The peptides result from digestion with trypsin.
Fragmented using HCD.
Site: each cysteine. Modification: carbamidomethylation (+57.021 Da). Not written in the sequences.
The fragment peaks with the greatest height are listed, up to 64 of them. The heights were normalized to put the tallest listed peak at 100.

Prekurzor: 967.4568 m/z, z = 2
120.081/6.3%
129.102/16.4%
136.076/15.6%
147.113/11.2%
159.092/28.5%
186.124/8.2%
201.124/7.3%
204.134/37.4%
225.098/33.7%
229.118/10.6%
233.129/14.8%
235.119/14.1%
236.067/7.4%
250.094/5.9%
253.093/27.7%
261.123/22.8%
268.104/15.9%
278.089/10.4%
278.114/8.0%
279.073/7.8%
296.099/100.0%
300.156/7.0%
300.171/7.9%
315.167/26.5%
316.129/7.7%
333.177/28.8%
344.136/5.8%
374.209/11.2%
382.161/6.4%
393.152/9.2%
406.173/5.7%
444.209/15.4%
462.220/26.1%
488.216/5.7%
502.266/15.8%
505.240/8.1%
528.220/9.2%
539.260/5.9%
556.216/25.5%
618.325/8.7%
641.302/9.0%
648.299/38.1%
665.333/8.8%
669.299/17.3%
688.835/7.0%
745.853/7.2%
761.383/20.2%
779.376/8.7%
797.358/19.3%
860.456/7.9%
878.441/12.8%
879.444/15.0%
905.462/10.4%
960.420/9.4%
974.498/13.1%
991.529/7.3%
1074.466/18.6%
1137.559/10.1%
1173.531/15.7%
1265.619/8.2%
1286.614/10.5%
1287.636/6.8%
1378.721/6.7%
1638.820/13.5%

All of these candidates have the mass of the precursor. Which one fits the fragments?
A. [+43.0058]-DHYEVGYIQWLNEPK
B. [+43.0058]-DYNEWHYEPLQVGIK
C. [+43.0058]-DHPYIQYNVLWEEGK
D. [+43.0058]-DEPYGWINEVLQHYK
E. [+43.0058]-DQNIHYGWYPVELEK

The answer is C, [+43.0058]-DHPYIQYNVLWEEGK. Matched b and y ion counts: 3 for A, 1 for B, 20 for C, 1 for D and 1 for E.

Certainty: 99%
Peak identities:
129.102  y1-H2O+
136.076  imm(Y)
147.113  y1+
159.092  imm(W)
186.124  y2-H2O+
204.134  y2+
233.129  PY-CO internal
235.119  HP internal
261.123  PY internal
268.104  a2+
278.089  b2-H2O+
278.114  YN internal
296.099  b2+
300.171  LW internal
315.167  y3-H2O+
316.129  WE internal
333.177  y3+
374.209  PYI internal
393.152  b3+
406.173  QYN internal
444.209  y4-H2O+
462.220  y4+
502.266  PYIQ internal
505.240  QYNV internal
528.220  a4+
556.216  b4+
641.302  a5+
648.299  y5+
665.333  PYIQY internal
669.299  b5+
761.383  y6+
779.376  PYIQYN internal
797.358  b6+
860.456  y7+
879.444  y14-H2O++
960.420  b7+
974.498  y8+
1074.466  b8+
1137.559  y9+
1173.531  b9+
1265.619  y10+
1286.614  b10+
1638.820  y13+